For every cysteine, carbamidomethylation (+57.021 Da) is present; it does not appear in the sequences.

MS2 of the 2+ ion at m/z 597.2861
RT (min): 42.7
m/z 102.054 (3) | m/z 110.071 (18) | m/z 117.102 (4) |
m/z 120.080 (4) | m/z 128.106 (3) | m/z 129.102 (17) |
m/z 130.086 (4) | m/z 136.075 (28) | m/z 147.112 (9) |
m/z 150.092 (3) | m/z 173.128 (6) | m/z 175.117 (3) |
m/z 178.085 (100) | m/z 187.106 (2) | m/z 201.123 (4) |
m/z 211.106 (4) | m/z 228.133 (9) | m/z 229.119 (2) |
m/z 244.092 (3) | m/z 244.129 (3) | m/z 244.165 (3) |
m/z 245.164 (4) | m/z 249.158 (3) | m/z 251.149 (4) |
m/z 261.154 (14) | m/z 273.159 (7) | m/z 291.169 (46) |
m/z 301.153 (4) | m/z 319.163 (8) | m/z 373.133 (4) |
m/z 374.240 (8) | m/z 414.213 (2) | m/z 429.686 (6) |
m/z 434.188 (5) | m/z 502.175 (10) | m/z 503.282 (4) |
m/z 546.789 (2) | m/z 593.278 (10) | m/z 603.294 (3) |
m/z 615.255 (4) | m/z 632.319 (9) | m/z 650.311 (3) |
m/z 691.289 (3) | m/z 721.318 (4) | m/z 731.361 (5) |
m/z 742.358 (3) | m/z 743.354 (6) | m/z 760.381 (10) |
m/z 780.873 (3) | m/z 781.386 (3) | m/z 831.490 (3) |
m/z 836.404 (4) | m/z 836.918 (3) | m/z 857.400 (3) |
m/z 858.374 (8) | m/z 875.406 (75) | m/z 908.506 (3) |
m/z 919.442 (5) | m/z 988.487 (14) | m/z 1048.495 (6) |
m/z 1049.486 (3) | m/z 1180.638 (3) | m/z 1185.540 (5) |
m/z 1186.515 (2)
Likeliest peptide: [Acetyl]-YIDQEELNK
Assignment confidence: 99%
Not ruled out: none in contention
Modifications: acetylation on the N-terminus | Chemical formula: C52H80N12O20 | Theoretical neutral mass: 1192.5612 Da | Share of listed intensity explained: 73% | Neutral mass: 1192.558 Da
Ion assignments:
m/z 102.054 (3) imm. E | m/z 110.071 (18) unassigned | m/z 117.102 (4) unassigned |
m/z 120.080 (4) unassigned | m/z 128.106 (3) unassigned | m/z 129.102 (17) y1-H2O |
m/z 130.086 (4) y1-NH3 | m/z 136.075 (28) imm. Y | m/z 147.112 (9) y1 |
m/z 150.092 (3) unassigned | m/z 173.128 (6) unassigned | m/z 175.117 (3) unassigned |
m/z 178.085 (100) a1 | m/z 187.106 (2) unassigned | m/z 201.123 (4) internal-ID-CO |
m/z 211.106 (4) unassigned | m/z 228.133 (9) internal-LN | m/z 229.119 (2) internal-ID |
m/z 244.092 (3) internal-DQ | m/z 244.129 (3) y2-NH3 | m/z 244.165 (3) unassigned |
m/z 245.164 (4) unassigned | m/z 249.158 (3) unassigned | m/z 251.149 (4) unassigned |
m/z 261.154 (14) y2 | m/z 273.159 (7) unassigned | m/z 291.169 (46) a2 |
m/z 301.153 (4) b2-H2O | m/z 319.163 (8) b2 | m/z 373.133 (4) internal-DQE |
m/z 374.240 (8) y3 | m/z 414.213 (2) unassigned | m/z 429.686 (6) unassigned |
m/z 434.188 (5) b3 | m/z 502.175 (10) internal-DQEE | m/z 503.282 (4) y4 |
m/z 546.789 (2) unassigned | m/z 593.278 (10) unassigned | m/z 603.294 (3) unassigned |
m/z 615.255 (4) unassigned | m/z 632.319 (9) y5 | m/z 650.311 (3) unassigned |
m/z 691.289 (3) b5 | m/z 721.318 (4) unassigned | m/z 731.361 (5) unassigned |
m/z 742.358 (3) unassigned | m/z 743.354 (6) y6-NH3 | m/z 760.381 (10) y6 |
m/z 780.873 (3) unassigned | m/z 781.386 (3) unassigned | m/z 831.490 (3) unassigned |
m/z 836.404 (4) unassigned | m/z 836.918 (3) unassigned | m/z 857.400 (3) y7-H2O |
m/z 858.374 (8) y7-NH3 | m/z 875.406 (75) y7 | m/z 908.506 (3) unassigned |
m/z 919.442 (5) unassigned | m/z 988.487 (14) y8 | m/z 1048.495 (6) unassigned |
m/z 1049.486 (3) unassigned | m/z 1180.638 (3) unassigned | m/z 1185.540 (5) unassigned |
m/z 1186.515 (2) unassigned

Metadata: The material is from Homo sapiens. The enzyme used for digestion was trypsin. Fragmentation technique: HCD.